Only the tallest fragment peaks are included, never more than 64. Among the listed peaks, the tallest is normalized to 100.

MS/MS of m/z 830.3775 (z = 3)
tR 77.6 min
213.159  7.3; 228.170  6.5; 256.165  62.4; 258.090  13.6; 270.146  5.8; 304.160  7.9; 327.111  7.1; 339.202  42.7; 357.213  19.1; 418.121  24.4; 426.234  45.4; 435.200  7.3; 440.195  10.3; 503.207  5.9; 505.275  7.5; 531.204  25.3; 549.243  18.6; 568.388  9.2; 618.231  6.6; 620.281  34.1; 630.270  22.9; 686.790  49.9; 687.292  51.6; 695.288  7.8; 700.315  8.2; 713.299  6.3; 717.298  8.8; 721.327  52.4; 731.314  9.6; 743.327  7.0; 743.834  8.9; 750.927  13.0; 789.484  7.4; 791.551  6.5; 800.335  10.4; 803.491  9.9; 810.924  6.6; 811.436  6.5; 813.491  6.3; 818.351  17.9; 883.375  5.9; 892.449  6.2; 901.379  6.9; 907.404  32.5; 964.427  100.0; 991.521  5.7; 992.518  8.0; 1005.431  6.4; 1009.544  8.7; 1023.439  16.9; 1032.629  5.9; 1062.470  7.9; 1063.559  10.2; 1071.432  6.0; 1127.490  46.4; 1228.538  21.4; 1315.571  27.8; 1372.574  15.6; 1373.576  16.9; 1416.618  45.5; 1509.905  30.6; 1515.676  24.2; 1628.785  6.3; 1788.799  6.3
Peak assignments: 304.160 y2+ | 435.200 y3+ | 549.243 y4+ | 620.281 y5+ | 721.327 y6+ | 907.404 y7+ | 964.427 y8+ | 1127.490 y9+ | 1228.538 y10+ | 1315.571 y11+ | 1416.618 y12+ | 1515.676 y13+ | 1788.799 y15+ | 1023.439 y17++ | 256.165 b2+ | 357.213 b3+ | 339.202 b3-H2O+ | 426.234 b4-H2O+ | 228.170 a2+ | 213.159 int IV | 258.090 int PC(cam) | 418.121 int PC(cam)C(cam) | 531.204 int PC(cam)C(cam)I | 630.270 int PC(cam)C(cam)IV | 731.314 int PC(cam)C(cam)IVT
Top hit: (carb)-LVTSPC(cam)C(cam)IVTSTYGWTANMER
Certainty: very high
Alternative assignments: none found
Bonds covered: 16 of 20
Protein's organism: Homo sapiens
Order taken from the database: L1-V2, P5-C6, C7-I8, E20-R21

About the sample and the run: Taxon: Homo sapiens. The sample: strain: BT-474; material: cultured breast cancer cells; extract: full proteome, hydrophilic strong anion exchange fractionation; fraction: 8. The enzyme used for digestion was trypsin. Fragmentation = HCD.